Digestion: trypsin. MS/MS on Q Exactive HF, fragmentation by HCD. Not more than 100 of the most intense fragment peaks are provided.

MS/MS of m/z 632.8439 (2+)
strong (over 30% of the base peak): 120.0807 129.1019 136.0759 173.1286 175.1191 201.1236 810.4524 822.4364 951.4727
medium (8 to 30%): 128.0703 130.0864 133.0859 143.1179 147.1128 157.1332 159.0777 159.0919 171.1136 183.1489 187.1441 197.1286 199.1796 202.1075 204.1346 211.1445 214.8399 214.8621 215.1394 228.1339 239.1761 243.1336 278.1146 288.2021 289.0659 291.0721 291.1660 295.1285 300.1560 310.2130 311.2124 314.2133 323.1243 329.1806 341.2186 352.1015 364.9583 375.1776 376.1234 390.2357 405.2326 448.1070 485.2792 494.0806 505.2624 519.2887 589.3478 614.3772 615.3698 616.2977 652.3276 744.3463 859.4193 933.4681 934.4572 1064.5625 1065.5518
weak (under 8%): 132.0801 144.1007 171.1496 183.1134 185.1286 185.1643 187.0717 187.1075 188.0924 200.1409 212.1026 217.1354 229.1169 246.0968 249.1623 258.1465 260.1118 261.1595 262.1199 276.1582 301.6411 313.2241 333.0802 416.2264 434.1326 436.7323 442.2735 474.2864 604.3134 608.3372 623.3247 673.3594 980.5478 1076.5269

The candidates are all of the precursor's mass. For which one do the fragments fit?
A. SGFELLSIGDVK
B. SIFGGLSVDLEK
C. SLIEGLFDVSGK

(C)

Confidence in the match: 0.99
What each peak is:
ion	m/z
y1	147.1128
y2	204.1346
y3	291.1660
y4	390.2357
y5	505.2624
y6	652.3276
y8	822.4364
y9	951.4727
y10	1064.5625
b2	201.1236
y1-H2O	129.1019
y1-NH3	130.0864
y2-NH3	187.1075
y9-H2O	933.4681
y9-NH3	934.4572
b2-H2O	183.1134
a2	173.1286
internal IEG	300.1560
F immonium	120.0807